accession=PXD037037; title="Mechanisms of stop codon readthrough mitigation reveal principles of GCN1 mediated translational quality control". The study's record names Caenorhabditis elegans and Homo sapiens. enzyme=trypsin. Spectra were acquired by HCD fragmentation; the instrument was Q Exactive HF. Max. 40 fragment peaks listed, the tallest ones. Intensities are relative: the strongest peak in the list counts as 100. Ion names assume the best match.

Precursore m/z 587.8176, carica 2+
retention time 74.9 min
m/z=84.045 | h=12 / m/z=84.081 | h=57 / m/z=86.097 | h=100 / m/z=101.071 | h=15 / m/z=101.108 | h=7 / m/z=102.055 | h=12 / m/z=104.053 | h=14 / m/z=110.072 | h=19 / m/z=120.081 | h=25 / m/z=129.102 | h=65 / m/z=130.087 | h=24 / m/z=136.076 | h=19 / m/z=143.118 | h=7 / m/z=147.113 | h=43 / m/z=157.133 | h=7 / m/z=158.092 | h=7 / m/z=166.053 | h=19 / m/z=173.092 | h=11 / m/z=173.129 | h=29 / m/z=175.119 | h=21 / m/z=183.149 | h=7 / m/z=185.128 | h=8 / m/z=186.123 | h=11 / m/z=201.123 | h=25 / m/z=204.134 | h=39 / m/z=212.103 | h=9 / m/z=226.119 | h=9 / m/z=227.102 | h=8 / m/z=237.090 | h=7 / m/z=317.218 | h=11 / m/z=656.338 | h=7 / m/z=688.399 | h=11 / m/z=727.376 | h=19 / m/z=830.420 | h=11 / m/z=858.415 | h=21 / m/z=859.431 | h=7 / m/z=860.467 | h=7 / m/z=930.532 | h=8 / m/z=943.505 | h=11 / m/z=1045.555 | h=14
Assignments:
147.113  y1
204.134  y2
317.218  y3
656.338  b6
727.376  b7
858.415  b8
129.102  y1-H2O
130.087  y1-NH3
186.123  y2-H2O
830.420  a8
84.045  Imm-E-H2O
84.081  Imm-K-NH3
86.097  Imm-L/I
101.108  Imm-K
102.055  Imm-E
104.053  Imm-M
Shortlist:
* REDVVGAMLGK: 99%
Modifications: none
Elemental formula: C49H87N15O16S
Explained intensity: 59%
Bond coverage: 5 of 10
Source protein: CTP synthase (ctps-1, A0A8S4QD99)
Location: 662-672
Organism: Caenorhabditis elegans
Neutral mass: 1173.621 Da
Residues the ladder does not order: R1-G6